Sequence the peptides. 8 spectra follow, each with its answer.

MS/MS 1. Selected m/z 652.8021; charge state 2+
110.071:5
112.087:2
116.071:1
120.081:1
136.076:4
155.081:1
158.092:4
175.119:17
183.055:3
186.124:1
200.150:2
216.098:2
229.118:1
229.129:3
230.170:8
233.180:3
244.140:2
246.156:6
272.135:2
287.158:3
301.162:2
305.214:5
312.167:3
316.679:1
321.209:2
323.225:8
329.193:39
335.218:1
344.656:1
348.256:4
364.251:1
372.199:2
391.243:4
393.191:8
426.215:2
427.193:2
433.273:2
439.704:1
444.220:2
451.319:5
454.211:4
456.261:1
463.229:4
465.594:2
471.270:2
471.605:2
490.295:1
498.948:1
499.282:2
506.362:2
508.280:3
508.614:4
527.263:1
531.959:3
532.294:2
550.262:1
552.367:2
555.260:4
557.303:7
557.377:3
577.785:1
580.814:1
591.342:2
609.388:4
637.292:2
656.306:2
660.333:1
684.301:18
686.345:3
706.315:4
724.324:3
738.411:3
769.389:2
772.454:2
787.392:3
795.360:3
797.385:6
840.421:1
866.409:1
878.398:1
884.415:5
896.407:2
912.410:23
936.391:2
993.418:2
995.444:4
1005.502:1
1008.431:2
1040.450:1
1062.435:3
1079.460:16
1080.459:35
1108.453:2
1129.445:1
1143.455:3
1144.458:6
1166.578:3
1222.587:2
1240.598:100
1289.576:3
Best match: [+304.2071]-C[+45.9877]TELDM[+15.9949]AR
Estimated confidence: probable
Assignments: 112.087 = imm(R-NH3) | 158.092 = y1-NH3 | 175.119 = y1 | 229.129 = y2-NH3 | 246.156 = y2 | 305.214 = cleaved tag | 329.193 = y3-CH4SO | 393.191 = y3 | 426.215 = a1 | 444.220 = y4-CH4SO | 454.211 = b1 | 527.263 = a2 | 555.260 = b2 | 557.303 = y5-CH4SO | 656.306 = a3 | 684.301 = b3 | 686.345 = y6-CH4SO | 769.389 = a4 | 787.392 = y7-CH4SO | 797.385 = b4 | 884.415 = a5 | 912.410 = b5 | 995.444 = b6-CH4SO

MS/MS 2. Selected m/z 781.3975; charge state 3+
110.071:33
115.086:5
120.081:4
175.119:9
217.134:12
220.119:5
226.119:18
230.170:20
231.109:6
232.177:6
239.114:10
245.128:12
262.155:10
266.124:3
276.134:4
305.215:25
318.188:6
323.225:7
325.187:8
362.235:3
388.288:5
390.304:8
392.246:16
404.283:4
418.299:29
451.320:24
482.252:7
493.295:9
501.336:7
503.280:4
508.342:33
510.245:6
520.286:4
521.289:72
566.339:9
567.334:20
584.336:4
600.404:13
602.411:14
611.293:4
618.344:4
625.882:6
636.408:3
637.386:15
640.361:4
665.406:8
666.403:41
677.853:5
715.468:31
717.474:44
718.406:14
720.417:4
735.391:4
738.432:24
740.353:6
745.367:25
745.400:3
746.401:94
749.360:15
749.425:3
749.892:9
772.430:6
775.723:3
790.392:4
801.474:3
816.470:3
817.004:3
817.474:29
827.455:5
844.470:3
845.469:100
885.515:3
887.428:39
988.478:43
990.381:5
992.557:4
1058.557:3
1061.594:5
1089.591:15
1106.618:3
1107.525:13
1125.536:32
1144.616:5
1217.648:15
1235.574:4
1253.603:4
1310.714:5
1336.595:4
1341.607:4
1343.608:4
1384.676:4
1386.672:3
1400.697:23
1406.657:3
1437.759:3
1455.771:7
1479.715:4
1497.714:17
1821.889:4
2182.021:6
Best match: [+304.2071]-SEPQVPFQHTC[+45.9877]TEGK[+304.2071]
Estimated confidence: probable
Assignments: 110.071 = imm(H) | 120.081 = imm(F) | 217.134 = int(PF-CO) | 226.119 = int(PQ) | 239.114 = int(HT) | 245.128 = int(PF) | 266.124 = int(QH) | 276.134 = int(FQ) | 305.215 = cleaved tag | 325.187 = int(PQV) | 392.246 = b1 | 451.320 = y1 | 493.295 = a2 | 503.280 = b2-H2O | 508.342 = y2 | 510.245 = int(PFQH) | 521.289 = b2 | 611.293 = int(PFQHT) | 618.344 = b3 | 637.386 = y3 | 677.853 = b9++ | 718.406 = a4 | 720.417 = y4-H2O | 738.432 = y4 | 740.353 = y10-H2O++ | 746.401 = b4 | 749.360 = y10++ | 775.723 = precursor-NH3+++ | 817.474 = a5 | 827.455 = b5-H2O | 845.469 = b5 | 887.428 = y5 | 988.478 = y6 | 1061.594 = a7 | 1089.591 = b7 | 1107.525 = y7-H2O | 1125.536 = y7 | 1217.648 = b8 | 1235.574 = y8-H2O | 1253.603 = y8 | 1479.715 = y10-H2O | 1497.714 = y10 | 1821.889 = y13

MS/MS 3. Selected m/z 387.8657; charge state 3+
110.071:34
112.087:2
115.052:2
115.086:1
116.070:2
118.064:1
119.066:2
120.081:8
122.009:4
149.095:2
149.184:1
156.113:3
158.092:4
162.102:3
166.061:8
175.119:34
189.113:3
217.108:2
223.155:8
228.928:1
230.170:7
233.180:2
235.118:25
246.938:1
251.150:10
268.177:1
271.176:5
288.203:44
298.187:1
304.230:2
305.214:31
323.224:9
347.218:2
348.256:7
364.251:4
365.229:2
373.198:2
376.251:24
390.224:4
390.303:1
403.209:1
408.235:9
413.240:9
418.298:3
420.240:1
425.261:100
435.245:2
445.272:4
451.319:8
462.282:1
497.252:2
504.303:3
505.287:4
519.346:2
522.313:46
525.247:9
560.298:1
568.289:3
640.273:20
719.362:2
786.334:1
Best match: [+304.2071]-AC[+45.9877]DPHLR
Estimated confidence: probable
Assignments: 110.071 = imm(H) | 112.087 = imm(R-NH3) | 158.092 = y1-NH3 | 175.119 = y1 | 223.155 = int(HL-CO) | 235.118 = int(PH) | 251.150 = int(HL) | 271.176 = y2-NH3 | 288.203 = y2 | 305.214 = cleaved tag | 348.256 = a1 | 376.251 = b1 | 408.235 = y3-NH3 | 425.261 = y3 | 497.252 = a2 | 504.303 = y4-H2O | 505.287 = y4-NH3 | 522.313 = y4 | 525.247 = b2 | 640.273 = b3 | 786.334 = y6

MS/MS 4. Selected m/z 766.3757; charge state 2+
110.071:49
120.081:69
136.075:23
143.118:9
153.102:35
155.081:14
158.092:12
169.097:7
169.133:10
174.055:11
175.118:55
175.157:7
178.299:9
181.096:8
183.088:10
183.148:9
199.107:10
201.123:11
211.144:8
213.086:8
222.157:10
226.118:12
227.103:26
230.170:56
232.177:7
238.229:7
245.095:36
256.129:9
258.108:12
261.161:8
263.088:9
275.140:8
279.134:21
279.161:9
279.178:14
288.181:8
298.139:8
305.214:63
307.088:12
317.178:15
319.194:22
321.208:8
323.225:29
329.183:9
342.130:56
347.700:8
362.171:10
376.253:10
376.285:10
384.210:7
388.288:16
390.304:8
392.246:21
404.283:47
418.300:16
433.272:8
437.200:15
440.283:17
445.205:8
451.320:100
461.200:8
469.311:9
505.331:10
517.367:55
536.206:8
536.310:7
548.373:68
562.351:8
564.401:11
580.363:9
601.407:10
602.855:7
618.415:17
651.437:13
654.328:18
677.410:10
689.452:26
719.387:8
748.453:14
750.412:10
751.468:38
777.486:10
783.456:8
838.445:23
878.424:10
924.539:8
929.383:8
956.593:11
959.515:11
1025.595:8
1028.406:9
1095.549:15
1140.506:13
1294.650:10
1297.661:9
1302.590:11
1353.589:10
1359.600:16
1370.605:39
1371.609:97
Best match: [+304.2071]-SLC[+45.9877]LAQEIC[+45.9877]R
Estimated confidence: probable
Assignments: 158.092 = y1-NH3 | 175.118 = y1 | 305.214 = cleaved tag | 307.088 = y2-NH3 | 392.246 = b1 | 437.200 = y3 | 505.331 = b2 | 654.328 = b3 | 838.445 = b5 | 878.424 = y7 | 1095.549 = b7 | 1140.506 = y9

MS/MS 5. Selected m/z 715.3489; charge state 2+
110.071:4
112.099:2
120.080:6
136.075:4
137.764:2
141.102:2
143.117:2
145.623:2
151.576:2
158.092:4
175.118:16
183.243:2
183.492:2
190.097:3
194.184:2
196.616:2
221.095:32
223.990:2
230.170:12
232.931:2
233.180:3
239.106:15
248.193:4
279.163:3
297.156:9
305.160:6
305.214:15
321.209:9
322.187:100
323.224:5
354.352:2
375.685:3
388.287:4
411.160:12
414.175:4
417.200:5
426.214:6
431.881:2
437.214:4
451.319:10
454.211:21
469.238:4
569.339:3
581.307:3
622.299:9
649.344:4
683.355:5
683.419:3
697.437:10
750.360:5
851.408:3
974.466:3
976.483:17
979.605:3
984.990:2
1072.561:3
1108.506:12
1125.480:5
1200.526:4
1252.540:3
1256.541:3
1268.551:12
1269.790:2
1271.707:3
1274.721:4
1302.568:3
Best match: [+304.2071]-C[+45.9877]PAQTAADFR
Estimated confidence: probable
Assignments: 120.080 = imm(F) | 158.092 = y1-NH3 | 175.118 = y1 | 297.156 = int(PAQ) | 305.160 = y2-NH3 | 305.214 = cleaved tag | 322.187 = y2 | 426.214 = a1 | 437.214 = y3 | 454.211 = b1 | 469.238 = int(PAQTA) | 622.299 = b3 | 750.360 = b4 | 851.408 = b5 | 976.483 = y9 | 1108.506 = b8

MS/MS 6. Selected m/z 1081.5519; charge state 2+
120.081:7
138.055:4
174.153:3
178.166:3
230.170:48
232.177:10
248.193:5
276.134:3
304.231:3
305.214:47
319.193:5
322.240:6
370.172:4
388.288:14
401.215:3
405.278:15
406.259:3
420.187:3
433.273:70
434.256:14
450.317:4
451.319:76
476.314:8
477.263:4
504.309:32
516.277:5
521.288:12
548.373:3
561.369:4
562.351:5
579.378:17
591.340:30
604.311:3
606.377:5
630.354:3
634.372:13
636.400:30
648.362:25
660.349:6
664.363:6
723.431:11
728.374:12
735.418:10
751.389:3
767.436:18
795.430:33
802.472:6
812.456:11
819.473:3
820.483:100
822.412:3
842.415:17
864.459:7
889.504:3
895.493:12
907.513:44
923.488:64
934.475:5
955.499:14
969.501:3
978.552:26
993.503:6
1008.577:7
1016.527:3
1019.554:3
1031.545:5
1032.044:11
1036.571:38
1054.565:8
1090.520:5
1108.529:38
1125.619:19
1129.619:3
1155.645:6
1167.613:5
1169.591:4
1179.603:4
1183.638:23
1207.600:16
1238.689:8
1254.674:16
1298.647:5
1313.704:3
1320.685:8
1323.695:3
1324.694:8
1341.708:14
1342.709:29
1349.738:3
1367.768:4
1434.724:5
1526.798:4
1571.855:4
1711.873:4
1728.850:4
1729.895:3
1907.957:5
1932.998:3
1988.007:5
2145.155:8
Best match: [+304.2071]-ESLTEEDVLNC[+45.9877]QK[+304.2071]
Estimated confidence: probable
Assignments: 305.214 = cleaved tag | 406.259 = a1 | 434.256 = b1 | 451.319 = y1 | 521.288 = b2 | 561.369 = y2-H2O | 562.351 = y2-NH3 | 579.378 = y2 | 606.377 = a3 | 634.372 = b3 | 728.374 = y3 | 735.418 = b4 | 842.415 = y4 | 864.459 = b5 | 955.499 = y5 | 993.503 = b6 | 1054.565 = y6 | 1090.520 = b7-H2O | 1108.529 = b7 | 1169.591 = y7 | 1179.603 = a8 | 1207.600 = b8 | 1298.647 = y8 | 1320.685 = b9 | 1434.724 = b10 | 1728.850 = y12

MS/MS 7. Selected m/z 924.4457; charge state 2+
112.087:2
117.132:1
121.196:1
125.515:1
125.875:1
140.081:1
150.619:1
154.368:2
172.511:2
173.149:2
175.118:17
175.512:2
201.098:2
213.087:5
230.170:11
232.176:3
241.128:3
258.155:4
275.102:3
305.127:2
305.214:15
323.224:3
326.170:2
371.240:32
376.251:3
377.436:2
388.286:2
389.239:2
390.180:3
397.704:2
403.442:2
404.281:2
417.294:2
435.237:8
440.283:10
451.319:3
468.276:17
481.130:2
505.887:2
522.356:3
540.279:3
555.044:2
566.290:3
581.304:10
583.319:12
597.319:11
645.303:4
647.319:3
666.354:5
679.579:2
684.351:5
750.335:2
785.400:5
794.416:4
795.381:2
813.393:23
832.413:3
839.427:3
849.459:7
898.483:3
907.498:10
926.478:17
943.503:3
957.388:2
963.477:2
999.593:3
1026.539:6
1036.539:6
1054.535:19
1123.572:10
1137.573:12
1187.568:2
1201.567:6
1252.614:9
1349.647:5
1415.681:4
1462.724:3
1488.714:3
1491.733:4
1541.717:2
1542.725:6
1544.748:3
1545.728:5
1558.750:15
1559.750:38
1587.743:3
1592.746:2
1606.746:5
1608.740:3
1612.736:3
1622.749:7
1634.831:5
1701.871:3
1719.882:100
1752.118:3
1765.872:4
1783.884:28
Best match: [+304.2071]-YESELQM[+15.9949]PDIM[+15.9949]R
Estimated confidence: confident
Assignments: 112.087 = imm(R-NH3) | 175.118 = y1 | 258.155 = y2-CH4SO | 305.127 = y2-NH3 | 305.214 = cleaved tag | 326.170 = int(PDI) | 371.240 = y3-CH4SO | 435.237 = y3 | 440.283 = a1 | 468.276 = b1 | 583.319 = y5-CH4SO | 597.319 = b2 | 647.319 = y5 | 684.351 = b3 | 785.400 = a4 | 795.381 = b4-H2O | 813.393 = b4 | 898.483 = a5 | 926.478 = b5 | 1026.539 = a6 | 1054.535 = b6 | 1137.573 = b7-CH4SO | 1187.568 = y10-CH4SO | 1201.567 = b7 | 1349.647 = b9-CH4SO

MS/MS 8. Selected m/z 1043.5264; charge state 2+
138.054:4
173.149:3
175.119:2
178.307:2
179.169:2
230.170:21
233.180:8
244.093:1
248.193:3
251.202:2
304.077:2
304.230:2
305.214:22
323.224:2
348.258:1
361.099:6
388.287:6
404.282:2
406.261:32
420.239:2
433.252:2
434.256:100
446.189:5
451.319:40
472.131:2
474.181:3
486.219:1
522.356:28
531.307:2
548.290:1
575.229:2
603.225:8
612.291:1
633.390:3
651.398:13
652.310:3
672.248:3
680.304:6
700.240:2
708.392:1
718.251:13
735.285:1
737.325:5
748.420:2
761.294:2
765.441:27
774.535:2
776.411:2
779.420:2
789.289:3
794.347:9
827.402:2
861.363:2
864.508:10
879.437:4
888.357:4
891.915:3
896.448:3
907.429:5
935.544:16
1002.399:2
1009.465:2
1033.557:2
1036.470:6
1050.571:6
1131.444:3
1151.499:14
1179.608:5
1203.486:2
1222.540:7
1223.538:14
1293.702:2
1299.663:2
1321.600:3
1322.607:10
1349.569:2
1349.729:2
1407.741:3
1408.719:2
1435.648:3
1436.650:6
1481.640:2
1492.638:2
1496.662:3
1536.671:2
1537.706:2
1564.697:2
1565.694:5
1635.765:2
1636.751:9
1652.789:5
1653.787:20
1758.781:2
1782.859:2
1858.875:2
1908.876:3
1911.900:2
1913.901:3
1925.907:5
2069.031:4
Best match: [+304.2071]-EPC[+45.9877]GGLEDAVNEAK[+304.2071]
Estimated confidence: probable
Assignments: 244.093 = int(NE) | 304.077 = int(PC[+45.9877]G) | 305.214 = cleaved tag | 361.099 = int(PC[+45.9877]GG) | 406.261 = a1 | 434.256 = b1 | 451.319 = y1 | 474.181 = int(PC[+45.9877]GGL) | 522.356 = y2 | 531.307 = b2 | 603.225 = int(PC[+45.9877]GGLE) | 633.390 = y3-H2O | 651.398 = y3 | 652.310 = a3 | 680.304 = b3 | 737.325 = b4 | 748.420 = y4-NH3 | 765.441 = y4 | 794.347 = b5 | 864.508 = y5 | 879.437 = a6 | 907.429 = b6 | 935.544 = y6 | 1036.470 = b7 | 1050.571 = y7 | 1151.499 = b8 | 1179.608 = y8 | 1222.540 = b9 | 1321.600 = b10 | 1349.729 = y10 | 1435.648 = b11 | 1564.697 = b12 | 1635.765 = y13-NH3 | 1652.789 = y13

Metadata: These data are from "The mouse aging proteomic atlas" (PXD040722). The sample originates from Mus musculus. enzyme=trypsin. MS/MS acquired on Orbitrap Fusion Lumos.